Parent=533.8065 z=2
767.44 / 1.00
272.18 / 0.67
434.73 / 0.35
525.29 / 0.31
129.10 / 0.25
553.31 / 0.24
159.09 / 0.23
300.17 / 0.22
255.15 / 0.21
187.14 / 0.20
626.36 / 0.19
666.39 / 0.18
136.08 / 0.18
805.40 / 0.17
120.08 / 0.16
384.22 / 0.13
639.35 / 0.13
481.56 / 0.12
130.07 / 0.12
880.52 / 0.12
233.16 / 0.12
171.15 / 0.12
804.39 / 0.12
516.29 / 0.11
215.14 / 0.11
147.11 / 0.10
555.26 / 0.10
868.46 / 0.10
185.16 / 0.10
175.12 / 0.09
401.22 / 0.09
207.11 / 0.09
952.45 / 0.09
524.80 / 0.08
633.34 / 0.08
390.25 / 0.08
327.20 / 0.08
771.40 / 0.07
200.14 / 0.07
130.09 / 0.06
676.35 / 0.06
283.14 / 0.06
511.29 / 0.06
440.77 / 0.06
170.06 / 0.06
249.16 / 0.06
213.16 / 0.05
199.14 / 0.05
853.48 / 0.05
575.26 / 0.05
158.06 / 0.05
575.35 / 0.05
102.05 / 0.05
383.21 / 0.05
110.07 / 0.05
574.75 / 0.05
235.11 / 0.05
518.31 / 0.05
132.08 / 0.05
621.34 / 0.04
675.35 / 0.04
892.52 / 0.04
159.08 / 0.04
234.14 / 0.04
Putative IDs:
1. WITLYSRK - 0.50
2. WLTLYSRK - 0.50
Leucine and isoleucine cannot be told apart here.
Measured neutral mass: 1065.598 Da
Peak assignments (top candidate): 129.10 -> y1-H2O, 130.09 -> y1-NH3, 136.08 -> imm Y, 147.11 -> y1, 159.09 -> imm W, 187.14 -> int. IT-CO, 215.14 -> int. IT, 272.18 -> a2, 300.17 -> b2, 383.21 -> b3-H2O, 384.22 -> y6++, 390.25 -> y3, 401.22 -> b3, 440.77 -> y7++, 524.80 -> parent-H2O++, 525.29 -> parent-NH3++, 553.31 -> y4, 666.39 -> y5, 767.44 -> y6, 880.52 -> y7

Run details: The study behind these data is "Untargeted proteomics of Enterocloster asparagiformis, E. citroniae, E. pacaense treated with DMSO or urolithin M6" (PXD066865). Conditions of this sample: material: cell lysate; treatment: vehicle (DMSO); time: 4 h. Protein cleavage by trypsin. Instrument for these spectra: Orbitrap Fusion.